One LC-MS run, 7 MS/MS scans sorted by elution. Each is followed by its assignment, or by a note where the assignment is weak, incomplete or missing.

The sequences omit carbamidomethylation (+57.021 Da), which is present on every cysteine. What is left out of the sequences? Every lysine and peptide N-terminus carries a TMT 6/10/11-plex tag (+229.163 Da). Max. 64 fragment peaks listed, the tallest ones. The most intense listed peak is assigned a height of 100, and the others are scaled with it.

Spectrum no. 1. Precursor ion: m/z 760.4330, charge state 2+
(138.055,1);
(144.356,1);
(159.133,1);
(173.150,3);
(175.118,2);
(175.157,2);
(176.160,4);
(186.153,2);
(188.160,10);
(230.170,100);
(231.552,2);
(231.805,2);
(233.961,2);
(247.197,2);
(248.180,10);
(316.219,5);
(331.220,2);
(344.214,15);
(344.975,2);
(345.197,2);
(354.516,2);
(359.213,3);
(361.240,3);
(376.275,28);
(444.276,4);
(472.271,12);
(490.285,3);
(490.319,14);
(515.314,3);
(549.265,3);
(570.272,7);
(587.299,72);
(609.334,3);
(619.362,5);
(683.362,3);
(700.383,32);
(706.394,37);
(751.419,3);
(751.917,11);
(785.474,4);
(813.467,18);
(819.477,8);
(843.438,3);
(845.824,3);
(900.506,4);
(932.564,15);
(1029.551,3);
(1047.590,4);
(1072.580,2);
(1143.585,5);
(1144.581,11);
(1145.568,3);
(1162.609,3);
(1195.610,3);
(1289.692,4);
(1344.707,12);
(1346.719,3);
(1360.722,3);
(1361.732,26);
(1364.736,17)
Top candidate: NQDLISENK via the M+1 peak
Estimated probability: 0.99
Matched intensity: 73%
Bond coverage: 8 of 8
Species: Homo sapiens
Marked peaks: 230.170 -> cleaved tag | 316.219 -> a1 | 344.214 -> b1 | 376.275 -> y1 | 444.276 -> a2 | 472.271 -> b2 | 490.319 -> y2 | 570.272 -> b3-NH3 | 587.299 -> b3 | 619.362 -> y3 | 683.362 -> b4-NH3 | 700.383 -> b4 | 706.394 -> y4 | 751.419 -> parent-NH3^2 | 751.917 -> parent-NH3^2 13C | 785.474 -> a5 | 813.467 -> b5 | 819.477 -> y5 | 900.506 -> b6 | 932.564 -> y6 | 1029.551 -> b7 | 1047.590 -> y7 | 1143.585 -> b8 | 1144.581 -> b8 13C

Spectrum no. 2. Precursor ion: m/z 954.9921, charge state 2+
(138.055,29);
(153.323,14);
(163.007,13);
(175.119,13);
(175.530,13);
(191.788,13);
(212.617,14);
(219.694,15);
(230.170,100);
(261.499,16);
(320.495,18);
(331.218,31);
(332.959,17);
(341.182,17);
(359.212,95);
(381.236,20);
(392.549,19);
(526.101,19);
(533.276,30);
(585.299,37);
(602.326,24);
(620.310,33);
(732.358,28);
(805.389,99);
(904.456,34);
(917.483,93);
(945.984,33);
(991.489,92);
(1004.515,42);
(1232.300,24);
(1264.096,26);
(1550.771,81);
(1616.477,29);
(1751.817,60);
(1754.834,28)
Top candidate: ESSSANVSPFAPGVSSR via the M+1 peak
Estimated probability: 0.99
Matched intensity: 58%
Bond coverage: 8 of 16
Species: Homo sapiens
Marked peaks: 175.119 -> y1 | 230.170 -> cleaved tag | 331.218 -> a1 | 341.182 -> internal PGVS | 359.212 -> b1 | 533.276 -> b3 | 585.299 -> y6-NH3 | 602.326 -> y6 | 620.310 -> b4 | 805.389 -> b6 | 904.456 -> b7 | 917.483 -> y9 | 991.489 -> b8 | 1004.515 -> y10

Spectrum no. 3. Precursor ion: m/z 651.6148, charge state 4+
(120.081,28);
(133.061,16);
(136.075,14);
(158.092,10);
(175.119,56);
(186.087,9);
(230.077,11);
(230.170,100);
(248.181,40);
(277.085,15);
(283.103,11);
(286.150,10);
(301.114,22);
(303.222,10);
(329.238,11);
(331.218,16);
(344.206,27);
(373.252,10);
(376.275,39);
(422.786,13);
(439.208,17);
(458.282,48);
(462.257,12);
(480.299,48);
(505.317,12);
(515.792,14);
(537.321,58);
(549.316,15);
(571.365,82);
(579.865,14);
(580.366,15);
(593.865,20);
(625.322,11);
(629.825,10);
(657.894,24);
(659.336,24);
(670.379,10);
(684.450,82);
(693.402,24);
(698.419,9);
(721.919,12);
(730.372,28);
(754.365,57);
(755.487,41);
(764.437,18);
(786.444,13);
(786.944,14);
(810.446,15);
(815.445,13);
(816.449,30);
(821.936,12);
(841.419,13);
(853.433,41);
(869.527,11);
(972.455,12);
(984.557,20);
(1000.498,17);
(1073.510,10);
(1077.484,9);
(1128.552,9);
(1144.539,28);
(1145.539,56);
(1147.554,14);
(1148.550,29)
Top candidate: TGKVDNIQAGELTEGIWRR via the M+2 peak
Estimated probability: 0.90
Matched intensity: 32%
Bond coverage: 12 of 18
Species: Homo sapiens
Marked peaks: 158.092 -> y1-NH3 | 175.119 -> y1 | 230.170 -> cleaved tag | 303.222 -> a1 | 331.218 -> b1 | 344.206 -> y5^2 | 373.252 -> b3^2 | 422.786 -> b4^2 | 480.299 -> b5^2 | 515.792 -> y8^2 | 537.321 -> b6^2 | 593.865 -> b7^2 | 657.894 -> b8^2 | 670.379 -> y5-NH3 | 721.919 -> b10^2 | 786.444 -> b11^2 | 786.944 -> b11^2 13C | 816.449 -> y6 | 821.936 -> y14^2

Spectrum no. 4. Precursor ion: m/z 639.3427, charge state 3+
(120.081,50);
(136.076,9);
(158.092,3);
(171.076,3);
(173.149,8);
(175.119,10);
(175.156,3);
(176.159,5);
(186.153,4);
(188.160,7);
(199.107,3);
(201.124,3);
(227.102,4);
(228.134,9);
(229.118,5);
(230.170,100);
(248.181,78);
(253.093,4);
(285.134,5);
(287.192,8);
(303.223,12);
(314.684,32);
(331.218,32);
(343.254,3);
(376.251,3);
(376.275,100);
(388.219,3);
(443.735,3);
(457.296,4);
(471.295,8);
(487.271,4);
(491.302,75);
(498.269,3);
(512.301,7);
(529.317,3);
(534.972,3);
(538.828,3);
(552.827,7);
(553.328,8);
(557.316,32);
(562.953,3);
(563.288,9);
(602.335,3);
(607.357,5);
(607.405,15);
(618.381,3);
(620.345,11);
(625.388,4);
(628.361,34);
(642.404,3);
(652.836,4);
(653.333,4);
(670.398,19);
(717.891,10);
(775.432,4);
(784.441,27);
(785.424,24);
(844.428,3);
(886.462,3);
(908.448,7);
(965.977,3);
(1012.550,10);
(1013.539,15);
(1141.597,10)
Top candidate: TPELN[Deamidated]LDQFHDK
Estimated probability: 0.55
Other possibilities: TPELNLDQ[Deamidated]FHDK, probability 0.40
Species: Homo sapiens
Marked peaks, taking the likeliest candidate: 120.081 -> imm F | 199.107 -> internal PE-CO | 201.124 -> internal LN[Deamidated]-CO | 227.102 -> internal PE | 229.118 -> internal LN[Deamidated] | 230.170 -> cleaved tag | 253.093 -> internal HD | 285.134 -> internal FH | 303.223 -> a1 | 314.684 -> y3^2 | 331.218 -> b1 | 376.275 -> y1 | 388.219 -> y4^2 | 443.735 -> y5-NH3^2 | 491.302 -> y2 | 529.317 -> a3 | 557.316 -> b3 | 628.361 -> y3 | 642.404 -> a4 | 670.398 -> b4 | 775.432 -> y4 | 785.424 -> b5 | 886.462 -> y5-NH3 | 1013.539 -> b7 | 1141.597 -> b8

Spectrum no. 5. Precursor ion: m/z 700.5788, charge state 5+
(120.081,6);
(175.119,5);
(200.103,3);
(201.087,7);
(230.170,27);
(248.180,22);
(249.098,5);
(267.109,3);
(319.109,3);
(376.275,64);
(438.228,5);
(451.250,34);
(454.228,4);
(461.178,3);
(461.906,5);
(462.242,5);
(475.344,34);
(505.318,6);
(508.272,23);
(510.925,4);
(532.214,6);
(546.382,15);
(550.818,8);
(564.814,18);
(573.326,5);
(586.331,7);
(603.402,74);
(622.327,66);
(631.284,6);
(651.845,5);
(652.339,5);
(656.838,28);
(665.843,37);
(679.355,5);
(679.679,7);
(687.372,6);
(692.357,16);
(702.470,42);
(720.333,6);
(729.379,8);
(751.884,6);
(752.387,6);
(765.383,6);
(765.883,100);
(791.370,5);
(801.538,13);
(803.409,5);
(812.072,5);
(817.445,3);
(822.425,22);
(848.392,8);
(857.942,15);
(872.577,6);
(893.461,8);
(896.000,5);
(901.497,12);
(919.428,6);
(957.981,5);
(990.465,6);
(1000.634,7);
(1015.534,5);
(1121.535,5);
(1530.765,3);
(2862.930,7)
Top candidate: RLEASDGGLDSAELAAELGM[Oxidation]EHQAVVGAVK via the M+1 peak
Estimated probability: 0.90
Matched intensity: 76%
Bond coverage: 18 of 29
Species: Homo sapiens
Marked peaks: 200.103 -> internal QA | 201.087 -> internal EA | 230.170 -> cleaved tag | 249.098 -> internal EH-H2O | 267.109 -> internal EH | 376.275 -> y1 | 451.250 -> b6^2 | 475.344 -> y2 | 508.272 -> b8^2 | 546.382 -> y3 | 564.814 -> b9^2 | 603.402 -> y4 | 622.327 -> b10^2 | 656.838 -> b11-H2O^2 | 665.843 -> b11^2 | 692.357 -> b12-H2O^2 | 702.470 -> y5 | 765.883 -> b13^2 | 801.538 -> y6 | 822.425 -> b14^2 | 857.942 -> b15^2 | 872.577 -> y7 | 893.461 -> b16^2 | 901.497 -> b6 | 957.981 -> b17^2 | 1000.634 -> y8 | 1015.534 -> b8 | 1530.765 -> b13

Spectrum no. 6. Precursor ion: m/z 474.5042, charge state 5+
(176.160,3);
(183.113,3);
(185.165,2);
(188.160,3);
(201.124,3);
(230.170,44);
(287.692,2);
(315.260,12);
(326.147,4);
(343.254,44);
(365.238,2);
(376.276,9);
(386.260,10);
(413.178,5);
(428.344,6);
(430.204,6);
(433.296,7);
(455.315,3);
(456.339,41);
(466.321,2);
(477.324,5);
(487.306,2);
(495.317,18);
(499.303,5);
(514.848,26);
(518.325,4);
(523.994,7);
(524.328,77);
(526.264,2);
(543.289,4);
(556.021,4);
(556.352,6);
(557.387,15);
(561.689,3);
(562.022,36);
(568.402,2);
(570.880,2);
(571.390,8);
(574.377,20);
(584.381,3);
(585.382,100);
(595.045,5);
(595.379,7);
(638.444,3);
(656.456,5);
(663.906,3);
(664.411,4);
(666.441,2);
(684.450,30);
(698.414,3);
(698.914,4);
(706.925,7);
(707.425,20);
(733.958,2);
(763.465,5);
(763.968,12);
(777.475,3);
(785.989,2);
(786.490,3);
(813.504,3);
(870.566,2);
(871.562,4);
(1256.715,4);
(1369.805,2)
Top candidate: LLEVLSGERLPKPTK via the M+1 peak
Estimated probability: 0.99
Matched intensity: 79%
Bond coverage: 13 of 14
Species: Homo sapiens
Marked peaks: 183.113 -> internal LS-H2O | 201.124 -> internal LS | 230.170 -> cleaved tag | 287.692 -> y3^2 | 315.260 -> a1 | 343.254 -> b1 | 376.276 -> y1 | 428.344 -> a2 | 430.204 -> internal SGER | 433.296 -> y7^3 | 455.315 -> internal PK | 456.339 -> b2 | 466.321 -> y4^2 | 477.324 -> y2 | 495.317 -> y9^3 | 514.848 -> y5^2 | 524.328 -> y10^3 | 557.387 -> a3 | 562.022 -> y11^3 | 568.402 -> internal LPK | 571.390 -> y6^2 | 574.377 -> y3 | 585.382 -> b3 | 595.045 -> y12^3 | 595.379 -> y12^3 13C | 656.456 -> a4 | 666.441 -> b4-H2O | 684.450 -> b4 | 733.958 -> y9-NH3^2 | 777.475 -> y10-NH3^2 | 785.989 -> y10^2 | 786.490 -> y10^2 13C

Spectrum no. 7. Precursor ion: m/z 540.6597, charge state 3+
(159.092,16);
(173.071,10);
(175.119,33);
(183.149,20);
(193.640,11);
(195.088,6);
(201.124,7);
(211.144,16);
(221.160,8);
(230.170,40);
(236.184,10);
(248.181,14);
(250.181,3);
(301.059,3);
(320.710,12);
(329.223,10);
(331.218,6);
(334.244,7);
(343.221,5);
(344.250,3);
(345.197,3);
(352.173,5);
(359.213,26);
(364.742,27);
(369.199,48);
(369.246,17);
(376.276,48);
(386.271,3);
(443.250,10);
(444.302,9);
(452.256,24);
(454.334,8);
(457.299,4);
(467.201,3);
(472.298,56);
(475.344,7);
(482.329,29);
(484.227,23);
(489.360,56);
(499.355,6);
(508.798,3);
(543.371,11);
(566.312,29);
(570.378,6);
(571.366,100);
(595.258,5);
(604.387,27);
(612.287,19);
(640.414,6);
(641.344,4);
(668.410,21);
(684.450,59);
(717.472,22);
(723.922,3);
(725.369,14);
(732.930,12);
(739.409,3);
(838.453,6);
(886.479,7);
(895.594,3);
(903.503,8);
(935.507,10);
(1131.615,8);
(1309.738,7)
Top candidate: RLWW[Dioxidation]LDLK
Estimated probability: 0.85
Other possibilities: other, probability 0.15
Error: -1.7 ppm
Matched intensity: 36%
Bond coverage: 7 of 7
Species: Homo sapiens
Marked peaks: 159.092 -> imm W | 193.640 -> b1^2 | 230.170 -> cleaved tag | 250.181 -> b2^2 | 343.221 -> b3^2 | 376.276 -> y1 | 386.271 -> b1 | 443.250 -> b4-H2O^2 | 452.256 -> b4^2 | 482.329 -> b2-NH3 | 489.360 -> y2 | 499.355 -> b2 | 508.798 -> b5^2 | 566.312 -> b6^2 | 604.387 -> y3 | 668.410 -> b3-NH3 | 717.472 -> y4 | 886.479 -> b4-NH3 | 903.503 -> b4 | 1131.615 -> b6

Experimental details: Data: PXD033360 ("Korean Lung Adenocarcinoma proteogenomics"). Species: Homo sapiens. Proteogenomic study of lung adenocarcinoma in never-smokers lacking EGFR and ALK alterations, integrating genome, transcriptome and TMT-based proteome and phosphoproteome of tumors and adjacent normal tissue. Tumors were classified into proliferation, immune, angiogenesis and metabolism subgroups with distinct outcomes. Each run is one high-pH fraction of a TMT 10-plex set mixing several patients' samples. Conditions of this sample: material: lung tissue; clinical group: never-smoker lung adenocarcinoma without EGFR or ALK alteration; extract: tryptic peptides, high-pH reversed-phase fraction, global proteome; fraction: 5. Proteolytic enzyme: trypsin. Recorded with HCD fragmentation (instrument: Q Exactive).